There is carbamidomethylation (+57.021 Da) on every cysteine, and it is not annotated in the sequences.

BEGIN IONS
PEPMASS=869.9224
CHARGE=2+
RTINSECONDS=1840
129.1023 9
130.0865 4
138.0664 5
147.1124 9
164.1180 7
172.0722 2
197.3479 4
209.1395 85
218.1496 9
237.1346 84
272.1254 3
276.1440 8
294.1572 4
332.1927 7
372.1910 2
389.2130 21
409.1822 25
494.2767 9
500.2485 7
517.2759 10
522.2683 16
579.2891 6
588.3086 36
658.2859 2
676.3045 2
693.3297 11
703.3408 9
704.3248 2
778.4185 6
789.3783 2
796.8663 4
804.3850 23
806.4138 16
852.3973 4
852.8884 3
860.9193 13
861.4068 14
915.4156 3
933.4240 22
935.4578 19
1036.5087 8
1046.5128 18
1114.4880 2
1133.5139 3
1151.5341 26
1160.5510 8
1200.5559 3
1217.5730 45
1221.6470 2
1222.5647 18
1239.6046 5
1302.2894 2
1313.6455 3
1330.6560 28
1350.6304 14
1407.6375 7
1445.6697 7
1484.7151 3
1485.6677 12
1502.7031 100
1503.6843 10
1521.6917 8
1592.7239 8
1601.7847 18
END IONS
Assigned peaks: 129.1023 y1-H2O, 130.0865 y1-NH3, 147.1124 y1, 172.0722 GN internal, 209.1395 a2, 218.1496 y2, 237.1346 b2, 272.1254 VGD internal, 276.1440 b3-H2O, 294.1572 b3, 332.1927 y3, 372.1910 y4-NH3, 389.2130 y4, 409.1822 b4, 500.2485 y5-NH3, 517.2759 y5, 522.2683 b5, 579.2891 b6, 588.3086 y6, 676.3045 b7-NH3, 693.3297 b7, 703.3408 y7, 704.3248 b14++, 778.4185 a8, 789.3783 b8-NH3, 796.8663 b16++, 804.3850 y8, 806.4138 b8, 860.9193 precursor-H2O++, 861.4068 precursor-NH3++, 915.4156 y9-H2O, 933.4240 y9, 935.4578 b9, 1036.5087 b10, 1046.5128 y10, 1133.5139 b11-H2O, 1151.5341 b11, 1160.5510 y11, 1200.5559 y12-NH3, 1217.5730 y12, 1222.5647 b12, 1313.6455 y13-NH3, 1330.6560 y13, 1350.6304 b13, 1407.6375 b14, 1445.6697 y14, 1485.6677 y15-NH3, 1502.7031 y15, 1503.6843 b15-H2O, 1521.6917 b15, 1592.7239 b16, 1601.7847 y16
Rank 1: HVGDLGNLETDAQGNAK (0.99)
Chemical formula: C71H115N23O28
Theoretical neutral mass: 1737.8282 Da
Error: +1.2 ppm
Backbone bonds with an ion: 16 of 16
Measured neutral mass: 1737.830 Da
Stretches of unproven order: none

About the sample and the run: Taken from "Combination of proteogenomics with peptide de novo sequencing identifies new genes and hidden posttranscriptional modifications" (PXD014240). This one is from Sordaria macrospora. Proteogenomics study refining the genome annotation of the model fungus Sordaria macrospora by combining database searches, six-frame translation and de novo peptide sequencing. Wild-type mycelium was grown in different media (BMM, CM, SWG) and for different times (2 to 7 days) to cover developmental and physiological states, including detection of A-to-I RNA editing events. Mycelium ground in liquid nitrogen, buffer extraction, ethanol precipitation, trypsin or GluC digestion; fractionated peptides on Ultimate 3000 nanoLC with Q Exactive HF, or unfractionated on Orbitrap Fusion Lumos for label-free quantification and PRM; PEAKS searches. Experimental condition: strain: R19027 (wild type); genotype: wild type; genome: PRJNA391581; material: mycelium; time: 7 days; medium: BMM liquid medium; method: trypsin digestion, pH 8. Digestion: trypsin.